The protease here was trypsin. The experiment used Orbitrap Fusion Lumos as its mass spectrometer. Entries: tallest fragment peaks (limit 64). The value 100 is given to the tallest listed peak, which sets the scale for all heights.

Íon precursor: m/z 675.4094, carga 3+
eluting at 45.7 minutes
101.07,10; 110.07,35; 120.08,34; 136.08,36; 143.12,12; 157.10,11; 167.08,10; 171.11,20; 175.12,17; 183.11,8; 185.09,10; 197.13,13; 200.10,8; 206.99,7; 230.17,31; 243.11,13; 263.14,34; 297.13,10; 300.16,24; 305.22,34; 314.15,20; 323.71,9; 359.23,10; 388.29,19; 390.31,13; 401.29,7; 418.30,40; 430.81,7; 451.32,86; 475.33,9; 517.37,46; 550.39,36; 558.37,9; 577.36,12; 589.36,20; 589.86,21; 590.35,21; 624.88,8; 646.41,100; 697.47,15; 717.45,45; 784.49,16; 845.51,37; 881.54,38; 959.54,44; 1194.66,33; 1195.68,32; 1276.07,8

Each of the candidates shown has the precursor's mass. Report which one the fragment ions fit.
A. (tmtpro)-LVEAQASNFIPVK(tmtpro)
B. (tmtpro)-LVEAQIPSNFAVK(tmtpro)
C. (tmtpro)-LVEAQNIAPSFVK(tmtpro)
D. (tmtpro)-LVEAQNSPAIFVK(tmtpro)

C = (tmtpro)-LVEAQNIAPSFVK(tmtpro). b and y ions matched to peaks: 8 for A, 8 for B, 12 for C and 10 for D.

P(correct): 99%
Ion assignments: 101.07 (immonium Q) | 120.08 (immonium F) | 157.10 (int(PS-CO)) | 167.08 (int(PS-H2O)) | 185.09 (int(PS)) | 200.10 (int(AQ)) | 243.11 (int(QN)) | 300.16 (int(VEA)) | 305.22 (whole tag) | 390.31 (a1) | 418.30 (b1) | 451.32 (y1) | 517.37 (b2) | 550.39 (y2) | 590.35 (y8^2) | 646.41 (b3) | 697.47 (y3) | 717.45 (b4) | 784.49 (y4) | 845.51 (b5) | 881.54 (y5) | 959.54 (b6)